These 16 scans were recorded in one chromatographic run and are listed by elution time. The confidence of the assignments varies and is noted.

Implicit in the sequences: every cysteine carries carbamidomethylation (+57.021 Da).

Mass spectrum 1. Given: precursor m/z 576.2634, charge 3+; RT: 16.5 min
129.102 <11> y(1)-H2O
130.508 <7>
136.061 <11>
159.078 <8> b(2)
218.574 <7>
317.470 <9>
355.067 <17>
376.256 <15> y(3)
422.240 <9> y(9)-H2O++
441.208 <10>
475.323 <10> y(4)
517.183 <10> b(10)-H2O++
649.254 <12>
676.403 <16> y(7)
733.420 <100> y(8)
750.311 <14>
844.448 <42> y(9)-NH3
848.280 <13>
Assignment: ASS[+79.9663]HSSQTQGGGSVTKK - long shot, 25% / ASSHS[+79.9663]SQTQGGGSVTKK - long shot, 25% / ASSHSS[+79.9663]QTQGGGSVTKK - long shot, 25% / AS[+79.9663]SHSSQTQGGGSVTKK - long shot, 10%
Taxon: Homo sapiens | Precursor neutral mass: 1725.768 Da

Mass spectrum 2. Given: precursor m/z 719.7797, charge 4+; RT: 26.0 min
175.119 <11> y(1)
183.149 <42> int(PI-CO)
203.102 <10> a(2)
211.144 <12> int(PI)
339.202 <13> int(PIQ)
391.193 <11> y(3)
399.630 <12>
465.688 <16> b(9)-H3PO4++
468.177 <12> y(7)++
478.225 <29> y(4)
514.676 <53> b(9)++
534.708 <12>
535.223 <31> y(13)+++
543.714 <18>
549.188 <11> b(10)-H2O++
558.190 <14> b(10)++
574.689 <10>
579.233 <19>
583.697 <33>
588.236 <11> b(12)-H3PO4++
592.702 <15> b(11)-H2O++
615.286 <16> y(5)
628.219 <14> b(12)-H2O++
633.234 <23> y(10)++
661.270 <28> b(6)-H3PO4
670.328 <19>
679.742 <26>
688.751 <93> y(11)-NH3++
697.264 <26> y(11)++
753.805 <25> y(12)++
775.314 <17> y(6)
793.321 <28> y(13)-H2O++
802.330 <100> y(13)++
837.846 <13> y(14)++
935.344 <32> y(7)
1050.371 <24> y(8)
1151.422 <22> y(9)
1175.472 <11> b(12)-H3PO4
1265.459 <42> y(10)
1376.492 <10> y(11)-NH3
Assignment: TEHSHS[+79.9663]PGDSSAPIQNTDCCHSSER - likely, 70% / TEHS[+79.9663]HSPGDSSAPIQNTDCCHSSER - long shot, 20% / T[+79.9663]EHSHSPGDSSAPIQNTDCCHSSER - long shot, 5%
Taxon: Homo sapiens | Precursor neutral mass: 2875.090 Da

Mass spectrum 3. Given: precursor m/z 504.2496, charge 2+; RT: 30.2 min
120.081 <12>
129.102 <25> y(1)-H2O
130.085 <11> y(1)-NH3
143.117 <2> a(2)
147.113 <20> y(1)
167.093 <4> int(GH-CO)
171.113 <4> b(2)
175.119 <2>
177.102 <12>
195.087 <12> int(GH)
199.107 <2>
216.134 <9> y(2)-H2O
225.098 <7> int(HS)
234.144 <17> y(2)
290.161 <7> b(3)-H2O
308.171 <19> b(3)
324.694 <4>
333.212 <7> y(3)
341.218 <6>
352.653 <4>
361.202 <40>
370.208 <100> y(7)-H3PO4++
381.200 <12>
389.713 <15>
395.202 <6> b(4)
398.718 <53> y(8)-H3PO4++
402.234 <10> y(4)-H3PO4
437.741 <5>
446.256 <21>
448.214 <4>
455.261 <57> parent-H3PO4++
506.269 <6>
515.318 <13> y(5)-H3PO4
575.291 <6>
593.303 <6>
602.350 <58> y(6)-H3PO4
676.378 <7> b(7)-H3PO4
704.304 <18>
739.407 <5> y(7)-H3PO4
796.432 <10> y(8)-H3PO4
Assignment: LGHSLS[+79.9663]VSK - near certain, 99%
Chemical formula: C40H71N12O16P | Taxon: Homo sapiens | Precursor neutral mass: 1006.485 Da

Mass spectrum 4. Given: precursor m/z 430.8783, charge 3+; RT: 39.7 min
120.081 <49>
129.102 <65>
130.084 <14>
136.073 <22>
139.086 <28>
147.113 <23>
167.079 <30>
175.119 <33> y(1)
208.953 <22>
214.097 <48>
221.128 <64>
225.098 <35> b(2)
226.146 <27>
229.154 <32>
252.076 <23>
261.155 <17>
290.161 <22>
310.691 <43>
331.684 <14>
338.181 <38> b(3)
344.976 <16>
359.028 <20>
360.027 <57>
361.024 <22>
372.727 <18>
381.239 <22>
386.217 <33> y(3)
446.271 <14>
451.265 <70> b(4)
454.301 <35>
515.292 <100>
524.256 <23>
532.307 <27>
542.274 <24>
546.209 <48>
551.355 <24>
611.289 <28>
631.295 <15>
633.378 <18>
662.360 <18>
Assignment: HSLLLSS[+79.9663]SPNR - toss-up, 40% / HSLLLSSS[+79.9663]PNR - toss-up, 40% / HSLLLS[+79.9663]SSPNR - long shot, 15%
Precursor neutral mass: 1289.613 Da

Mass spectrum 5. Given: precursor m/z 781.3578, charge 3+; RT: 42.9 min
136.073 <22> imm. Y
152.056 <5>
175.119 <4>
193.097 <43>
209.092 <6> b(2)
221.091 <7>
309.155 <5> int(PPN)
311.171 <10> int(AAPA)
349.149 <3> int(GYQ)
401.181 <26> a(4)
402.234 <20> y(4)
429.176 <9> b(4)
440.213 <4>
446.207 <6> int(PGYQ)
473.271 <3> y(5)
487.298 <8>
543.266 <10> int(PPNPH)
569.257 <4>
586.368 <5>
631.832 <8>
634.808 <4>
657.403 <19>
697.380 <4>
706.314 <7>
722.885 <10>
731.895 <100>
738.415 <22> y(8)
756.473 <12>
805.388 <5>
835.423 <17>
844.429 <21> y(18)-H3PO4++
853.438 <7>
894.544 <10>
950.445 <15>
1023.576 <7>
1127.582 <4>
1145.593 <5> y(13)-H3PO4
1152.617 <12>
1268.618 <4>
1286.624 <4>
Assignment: [-17.0265]-QPGYQPPNPHPGPSS[+79.9663]PPAAPASK - likely, 75% / [-17.0265]-QPGYQPPNPHPGPS[+79.9663]SPPAAPASK - long shot, 15%
Taxon: Homo sapiens | Precursor neutral mass: 2341.052 Da

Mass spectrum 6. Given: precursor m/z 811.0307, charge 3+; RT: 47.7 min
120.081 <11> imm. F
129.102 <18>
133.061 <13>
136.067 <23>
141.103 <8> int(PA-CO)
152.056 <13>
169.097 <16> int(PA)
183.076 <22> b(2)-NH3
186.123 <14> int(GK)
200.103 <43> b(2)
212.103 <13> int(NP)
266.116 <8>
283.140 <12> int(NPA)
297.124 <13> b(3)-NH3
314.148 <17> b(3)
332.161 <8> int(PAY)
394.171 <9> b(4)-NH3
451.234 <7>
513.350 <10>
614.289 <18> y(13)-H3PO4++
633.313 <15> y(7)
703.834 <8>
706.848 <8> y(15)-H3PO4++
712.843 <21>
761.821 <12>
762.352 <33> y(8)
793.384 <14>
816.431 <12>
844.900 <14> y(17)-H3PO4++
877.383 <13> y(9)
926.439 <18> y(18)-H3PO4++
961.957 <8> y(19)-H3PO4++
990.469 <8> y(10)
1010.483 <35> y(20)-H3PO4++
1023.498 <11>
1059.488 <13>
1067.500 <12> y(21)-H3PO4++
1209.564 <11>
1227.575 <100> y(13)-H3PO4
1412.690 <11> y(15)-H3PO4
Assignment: AQNPAYFEGKPAS[+79.9663]LDEGAMAGAR - near certain, 99%
Chemical formula: C101H156N29O37PS | Taxon: Homo sapiens | Precursor neutral mass: 2430.070 Da

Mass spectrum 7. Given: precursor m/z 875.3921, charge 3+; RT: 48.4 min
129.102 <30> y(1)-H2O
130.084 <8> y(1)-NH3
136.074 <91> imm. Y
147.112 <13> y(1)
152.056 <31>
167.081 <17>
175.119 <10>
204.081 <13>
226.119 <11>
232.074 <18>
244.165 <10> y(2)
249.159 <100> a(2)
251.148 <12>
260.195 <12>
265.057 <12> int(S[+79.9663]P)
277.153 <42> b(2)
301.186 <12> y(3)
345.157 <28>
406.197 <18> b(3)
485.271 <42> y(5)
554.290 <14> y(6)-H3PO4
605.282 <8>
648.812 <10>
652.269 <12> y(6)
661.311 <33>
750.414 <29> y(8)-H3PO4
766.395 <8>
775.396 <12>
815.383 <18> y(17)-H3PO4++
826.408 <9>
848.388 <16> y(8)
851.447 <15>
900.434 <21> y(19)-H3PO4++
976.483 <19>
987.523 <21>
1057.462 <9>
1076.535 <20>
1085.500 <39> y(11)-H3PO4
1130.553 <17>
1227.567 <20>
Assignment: YLEASYGLGQGSSKPAS[+79.9663]PVS[+79.9663]PSGPK - very likely, 90%
Chemical formula: C109H172N28O43P2 | Taxon: Homo sapiens | Precursor neutral mass: 2623.154 Da

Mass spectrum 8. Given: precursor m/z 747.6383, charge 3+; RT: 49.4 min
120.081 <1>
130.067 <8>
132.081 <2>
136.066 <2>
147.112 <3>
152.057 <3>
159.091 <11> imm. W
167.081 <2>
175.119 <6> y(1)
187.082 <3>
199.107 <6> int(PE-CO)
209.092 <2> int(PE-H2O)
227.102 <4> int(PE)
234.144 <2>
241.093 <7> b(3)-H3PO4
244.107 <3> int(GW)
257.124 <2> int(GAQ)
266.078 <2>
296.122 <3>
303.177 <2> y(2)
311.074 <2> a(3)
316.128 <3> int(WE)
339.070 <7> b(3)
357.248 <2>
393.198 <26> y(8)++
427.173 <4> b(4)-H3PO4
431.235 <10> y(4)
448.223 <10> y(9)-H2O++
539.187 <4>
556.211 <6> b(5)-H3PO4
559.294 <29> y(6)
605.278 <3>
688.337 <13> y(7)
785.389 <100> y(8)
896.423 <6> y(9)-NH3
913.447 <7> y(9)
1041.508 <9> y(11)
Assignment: S[+79.9663]GNWESSEGWGAQPEGAGAQR - very likely, 95%
Chemical formula: C90H130N29O37P | Taxon: Homo sapiens | Precursor neutral mass: 2239.893 Da

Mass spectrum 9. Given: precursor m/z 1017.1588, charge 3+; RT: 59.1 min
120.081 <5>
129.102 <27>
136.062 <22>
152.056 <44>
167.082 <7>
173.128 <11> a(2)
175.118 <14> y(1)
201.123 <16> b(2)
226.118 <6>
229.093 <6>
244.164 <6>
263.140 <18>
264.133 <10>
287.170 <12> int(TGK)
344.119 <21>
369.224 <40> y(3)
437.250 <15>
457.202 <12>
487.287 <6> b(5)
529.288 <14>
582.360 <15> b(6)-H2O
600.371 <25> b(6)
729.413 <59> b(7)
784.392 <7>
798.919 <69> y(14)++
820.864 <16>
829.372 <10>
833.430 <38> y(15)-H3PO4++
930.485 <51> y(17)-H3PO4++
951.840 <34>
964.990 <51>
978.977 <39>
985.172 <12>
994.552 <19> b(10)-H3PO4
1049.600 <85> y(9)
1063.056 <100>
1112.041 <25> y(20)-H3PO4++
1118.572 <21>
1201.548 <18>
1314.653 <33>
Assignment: SLTGKLEPVS[+79.9663]PPS[+79.9663]PPHTDPELELVPPR - very likely, 90%
Chemical formula: C130H211N33O47P2 | Taxon: Homo sapiens | Precursor neutral mass: 3048.455 Da

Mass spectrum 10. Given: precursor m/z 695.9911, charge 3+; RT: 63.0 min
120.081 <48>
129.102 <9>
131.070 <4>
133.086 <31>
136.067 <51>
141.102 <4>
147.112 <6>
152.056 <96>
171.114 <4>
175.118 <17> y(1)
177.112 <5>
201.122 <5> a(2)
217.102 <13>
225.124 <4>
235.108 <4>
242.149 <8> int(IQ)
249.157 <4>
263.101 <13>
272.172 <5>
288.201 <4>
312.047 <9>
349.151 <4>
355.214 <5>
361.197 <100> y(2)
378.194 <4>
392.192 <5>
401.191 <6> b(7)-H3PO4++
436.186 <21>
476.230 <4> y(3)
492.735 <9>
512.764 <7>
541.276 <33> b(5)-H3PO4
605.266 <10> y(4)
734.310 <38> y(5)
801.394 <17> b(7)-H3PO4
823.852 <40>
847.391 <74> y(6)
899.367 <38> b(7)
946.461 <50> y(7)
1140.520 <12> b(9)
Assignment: LDRSS[+79.9663]PYIQVLEEDWR - likely, 75% / LDRS[+79.9663]SPYIQVLEEDWR - long shot, 20%
Taxon: Homo sapiens | Precursor neutral mass: 2084.951 Da

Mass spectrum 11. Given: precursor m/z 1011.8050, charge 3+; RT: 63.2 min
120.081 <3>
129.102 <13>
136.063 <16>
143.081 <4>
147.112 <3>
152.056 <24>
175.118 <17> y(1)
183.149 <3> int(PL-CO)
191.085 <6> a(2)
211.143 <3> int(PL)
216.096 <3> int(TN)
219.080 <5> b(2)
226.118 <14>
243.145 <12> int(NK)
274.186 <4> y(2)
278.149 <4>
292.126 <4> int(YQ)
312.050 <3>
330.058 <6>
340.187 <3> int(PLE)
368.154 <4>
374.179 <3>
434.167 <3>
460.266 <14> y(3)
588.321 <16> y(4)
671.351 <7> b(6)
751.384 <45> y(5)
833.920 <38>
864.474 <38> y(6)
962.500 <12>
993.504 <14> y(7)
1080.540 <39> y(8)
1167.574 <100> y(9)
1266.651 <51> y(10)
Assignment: SMNKPLEQQVS[+79.9663]TNTEVSSEIYQWVR - likely, 70% / SMNKPLEQQVST[+79.9663]NTEVSSEIYQWVR - long shot, 20% / SMNKPLEQQVSTNT[+79.9663]EVSSEIYQWVR - long shot, 5%
Taxon: Homo sapiens | Precursor neutral mass: 3032.393 Da

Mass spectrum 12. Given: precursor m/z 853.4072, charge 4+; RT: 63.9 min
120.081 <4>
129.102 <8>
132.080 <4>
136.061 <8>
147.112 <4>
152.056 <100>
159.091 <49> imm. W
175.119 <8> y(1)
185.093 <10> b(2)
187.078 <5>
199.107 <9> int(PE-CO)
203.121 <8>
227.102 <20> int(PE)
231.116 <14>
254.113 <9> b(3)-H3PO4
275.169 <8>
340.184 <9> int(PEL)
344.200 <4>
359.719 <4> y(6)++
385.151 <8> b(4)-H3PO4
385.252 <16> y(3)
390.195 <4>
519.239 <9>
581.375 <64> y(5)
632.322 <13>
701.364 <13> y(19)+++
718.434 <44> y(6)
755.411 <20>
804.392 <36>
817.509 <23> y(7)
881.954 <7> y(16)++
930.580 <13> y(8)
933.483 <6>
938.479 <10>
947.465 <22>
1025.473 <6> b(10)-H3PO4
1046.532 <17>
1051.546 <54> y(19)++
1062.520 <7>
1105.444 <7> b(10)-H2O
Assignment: SPS[+79.9663]MPSLNQTWPELNQSSEDTAIVHPVPIR - long shot, 30% / S[+79.9663]PSMPSLNQTWPELNQSSEDTAIVHPVPIR - long shot, 30% / SPSMPS[+79.9663]LNQTWPELNQSSEDTAIVHPVPIR - long shot, 20%
Taxon: Homo sapiens | Precursor neutral mass: 3409.600 Da

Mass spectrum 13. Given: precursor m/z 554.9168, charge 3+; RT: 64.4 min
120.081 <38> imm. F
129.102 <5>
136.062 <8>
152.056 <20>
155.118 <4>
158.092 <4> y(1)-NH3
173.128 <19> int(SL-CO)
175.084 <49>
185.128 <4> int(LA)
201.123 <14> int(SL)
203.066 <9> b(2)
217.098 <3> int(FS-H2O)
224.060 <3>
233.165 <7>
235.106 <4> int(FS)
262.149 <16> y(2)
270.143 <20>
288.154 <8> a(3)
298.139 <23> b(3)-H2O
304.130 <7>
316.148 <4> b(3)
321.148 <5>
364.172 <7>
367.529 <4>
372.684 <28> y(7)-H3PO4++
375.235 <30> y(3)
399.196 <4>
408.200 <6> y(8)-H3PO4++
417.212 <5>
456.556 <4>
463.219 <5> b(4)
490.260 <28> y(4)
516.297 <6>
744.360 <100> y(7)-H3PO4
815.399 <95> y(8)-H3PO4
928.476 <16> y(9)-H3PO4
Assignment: DSLFSSLAGS[+79.9663]QDLSR - near certain, 99%
Chemical formula: C66H108N19O29P | Taxon: Homo sapiens | Precursor neutral mass: 1661.729 Da

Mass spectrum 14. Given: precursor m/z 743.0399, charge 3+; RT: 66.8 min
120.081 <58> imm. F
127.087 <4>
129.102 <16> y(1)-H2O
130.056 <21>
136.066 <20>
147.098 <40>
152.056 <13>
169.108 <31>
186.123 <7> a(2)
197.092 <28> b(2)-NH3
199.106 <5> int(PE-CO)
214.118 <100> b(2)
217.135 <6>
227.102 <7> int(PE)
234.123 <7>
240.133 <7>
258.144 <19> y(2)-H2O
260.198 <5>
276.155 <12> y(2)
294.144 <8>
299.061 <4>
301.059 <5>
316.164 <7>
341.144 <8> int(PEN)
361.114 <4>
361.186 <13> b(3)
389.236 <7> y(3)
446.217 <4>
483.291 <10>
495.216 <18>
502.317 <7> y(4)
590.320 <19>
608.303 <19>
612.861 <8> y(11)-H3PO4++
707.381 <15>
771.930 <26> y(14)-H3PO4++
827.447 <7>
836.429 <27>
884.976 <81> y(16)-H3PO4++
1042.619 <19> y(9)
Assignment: VNFPENGFLS[+79.9663]PDKLSLLEK - very likely, 90%
Chemical formula: C99H156N23O33P | Taxon: Homo sapiens | Precursor neutral mass: 2226.098 Da

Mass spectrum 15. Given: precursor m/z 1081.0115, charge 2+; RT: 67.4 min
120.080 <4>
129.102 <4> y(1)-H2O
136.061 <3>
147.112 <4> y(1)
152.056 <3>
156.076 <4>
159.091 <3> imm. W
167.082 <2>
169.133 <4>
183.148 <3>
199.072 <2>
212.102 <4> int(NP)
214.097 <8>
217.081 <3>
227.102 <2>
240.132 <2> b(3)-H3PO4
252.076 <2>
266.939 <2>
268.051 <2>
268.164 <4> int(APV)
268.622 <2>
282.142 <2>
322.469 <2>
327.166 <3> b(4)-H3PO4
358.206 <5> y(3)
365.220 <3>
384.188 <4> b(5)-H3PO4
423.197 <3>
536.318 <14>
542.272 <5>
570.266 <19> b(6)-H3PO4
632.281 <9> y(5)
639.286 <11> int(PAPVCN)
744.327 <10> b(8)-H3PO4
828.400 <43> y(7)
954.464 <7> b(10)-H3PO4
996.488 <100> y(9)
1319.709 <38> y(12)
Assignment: GLS[+79.9663]SGWSSPLLPAPVCNPNK - long shot, 30% / GLSS[+79.9663]GWSSPLLPAPVCNPNK - long shot, 25% / GLSSGWSS[+79.9663]PLLPAPVCNPNK - long shot, 25% / GLSSGWS[+79.9663]SPLLPAPVCNPNK - long shot, 15%
Taxon: Homo sapiens | Precursor neutral mass: 2160.008 Da

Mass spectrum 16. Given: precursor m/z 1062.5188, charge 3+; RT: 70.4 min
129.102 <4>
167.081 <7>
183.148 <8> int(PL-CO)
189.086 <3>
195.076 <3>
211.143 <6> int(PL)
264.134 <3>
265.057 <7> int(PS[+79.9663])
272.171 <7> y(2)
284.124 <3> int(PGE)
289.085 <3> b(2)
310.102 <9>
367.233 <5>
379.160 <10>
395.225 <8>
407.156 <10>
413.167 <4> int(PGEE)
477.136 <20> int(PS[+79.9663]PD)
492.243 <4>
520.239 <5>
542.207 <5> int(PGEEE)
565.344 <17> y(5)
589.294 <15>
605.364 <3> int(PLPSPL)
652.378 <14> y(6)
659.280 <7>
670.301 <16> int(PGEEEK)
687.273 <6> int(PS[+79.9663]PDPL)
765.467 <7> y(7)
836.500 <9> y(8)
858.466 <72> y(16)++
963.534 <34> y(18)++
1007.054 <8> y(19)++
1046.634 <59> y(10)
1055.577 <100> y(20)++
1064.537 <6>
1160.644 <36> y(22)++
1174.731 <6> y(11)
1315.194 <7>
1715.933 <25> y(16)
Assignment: [+42.0106]-MDTPS[+79.9663]PDPLPSPLPGEEEKPLALSPPVPR - toss-up, 60% / [+42.0106]-MDT[+79.9663]PSPDPLPSPLPGEEEKPLALSPPVPR - long shot, 25%
Taxon: Homo sapiens | Precursor neutral mass: 3184.535 Da

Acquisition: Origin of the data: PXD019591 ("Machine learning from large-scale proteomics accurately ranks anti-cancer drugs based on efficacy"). Source organism: Homo sapiens. Urea lysis, trypsin digestion, Oasis HLB desalting, TiO2 phosphopeptide enrichment; LC-MS/MS on Dionex UltiMate 3000 with Q Exactive Plus, 60 min gradient, data-dependent HCD acquisition. Conditions of this sample: material: cancer cell line. Digestion enzyme: trypsin. MS instrument: Q Exactive Plus.